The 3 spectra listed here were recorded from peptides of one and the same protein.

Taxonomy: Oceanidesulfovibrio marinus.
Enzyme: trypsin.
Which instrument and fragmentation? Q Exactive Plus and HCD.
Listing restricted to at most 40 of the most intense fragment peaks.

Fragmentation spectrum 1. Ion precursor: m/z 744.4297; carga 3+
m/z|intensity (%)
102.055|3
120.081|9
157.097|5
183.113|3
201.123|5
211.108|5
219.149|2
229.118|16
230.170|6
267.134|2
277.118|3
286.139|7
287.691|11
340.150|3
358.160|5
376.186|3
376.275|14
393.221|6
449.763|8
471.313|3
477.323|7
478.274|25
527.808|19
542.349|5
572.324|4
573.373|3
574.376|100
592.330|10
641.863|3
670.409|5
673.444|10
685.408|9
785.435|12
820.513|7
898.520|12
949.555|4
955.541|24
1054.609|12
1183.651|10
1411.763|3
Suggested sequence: (+229.16)-QLAQDLGVEVEFVPTK(+229.16)
Probability: 99%
Peak identities: 574.376 is y3; 955.541 is b7; 229.118 is internal DL; 376.275 is y1; 1054.609 is b8; 898.520 is b6; 785.435 is b5; 287.691 is y3^2; 673.444 is y4; 1183.651 is b9; 120.081 is imm(F); 286.139 is internal DLG; 477.323 is y2; 820.513 is y5; 230.170 is whole tag; 358.160 is internal EVE; 157.097 is internal GV; 670.409 is b4; 542.349 is b3; 201.123 is internal DL-28; 949.555 is y6; 340.150 is internal EVE-18; 471.313 is b2; 277.118 is internal EF; 376.186 is internal VEF; 102.055 is imm(E); 1411.763 is b11

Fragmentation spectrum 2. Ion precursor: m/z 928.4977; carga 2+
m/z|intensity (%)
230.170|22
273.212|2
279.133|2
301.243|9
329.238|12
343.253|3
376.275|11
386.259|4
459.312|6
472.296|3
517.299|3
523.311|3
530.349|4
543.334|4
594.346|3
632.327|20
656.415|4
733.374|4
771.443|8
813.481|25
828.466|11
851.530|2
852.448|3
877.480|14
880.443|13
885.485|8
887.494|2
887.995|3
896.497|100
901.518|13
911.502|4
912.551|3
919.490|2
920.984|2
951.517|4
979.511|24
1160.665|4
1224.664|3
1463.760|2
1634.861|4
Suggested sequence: (+229.16)-VGMDTFVPWAM(+15.99)K(+229.16)
Probability: 99%
Peak identities: 896.497 is precursor-64^2; 813.481 is y5-64; 979.511 is b7; 230.170 is whole tag; 632.327 is b4; 877.480 is y5; 880.443 is b6; 329.238 is b1; 376.275 is y1; 301.243 is a1; 459.312 is y2-64; 1160.665 is y8-64; 951.517 is a7; 733.374 is b5; 530.349 is y3-64; 386.259 is b2; 517.299 is b3; 852.448 is a6; 912.551 is y6-64; 594.346 is y3; 523.311 is y2; 1224.664 is y8; 1463.760 is y11-64; 919.490 is precursor-18^2

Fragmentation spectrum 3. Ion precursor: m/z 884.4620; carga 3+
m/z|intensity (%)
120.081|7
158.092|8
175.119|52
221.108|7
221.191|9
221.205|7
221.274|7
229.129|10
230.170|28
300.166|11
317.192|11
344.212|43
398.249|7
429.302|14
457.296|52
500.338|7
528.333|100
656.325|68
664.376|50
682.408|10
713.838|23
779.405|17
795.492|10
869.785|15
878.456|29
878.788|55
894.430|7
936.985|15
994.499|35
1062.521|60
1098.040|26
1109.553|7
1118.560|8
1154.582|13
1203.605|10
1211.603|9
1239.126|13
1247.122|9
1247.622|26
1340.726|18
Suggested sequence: (+229.16)-NLAPGLSTLEDFNRDDFTVAAR
Probability: 99%
Peak identities: 528.333 is b3; 656.325 is y11^2; 1062.521 is y19^2; 878.788 is precursor-17^3; 175.119 is y1; 457.296 is b2; 664.376 is y6; 344.212 is b1; 994.499 is b16^2; 878.456 is precursor-18^3; 230.170 is whole tag; 1098.040 is y20^2; 713.838 is y12^2; 1340.726 is b11; 779.405 is y7; 936.985 is b15^2; 429.302 is a2; 1154.582 is y21^2; 1239.126 is b21^2; 300.166 is y3-17; 317.192 is y3; 795.492 is b6; 1203.605 is b20^2; 682.408 is b5; 229.129 is y2-17; 1118.560 is b18^2; 158.092 is y1-17; 398.249 is y4-18; 120.081 is imm(F); 894.430 is y8; 1109.553 is b18-18^2; 500.338 is a3

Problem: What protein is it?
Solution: Amino acid ABC transporter substrate-binding protein (DQK91_17565, A0A6P1ZCS0).

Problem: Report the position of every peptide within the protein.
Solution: VGMDTFVPWAMK (50-61), QLAQDLGVEVEFVPTK (77-92), NLAPGLSTLEDFNRDDFTVAAR (140-161).

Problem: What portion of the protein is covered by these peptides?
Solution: Coverage by residue: 50 of 277 (18%).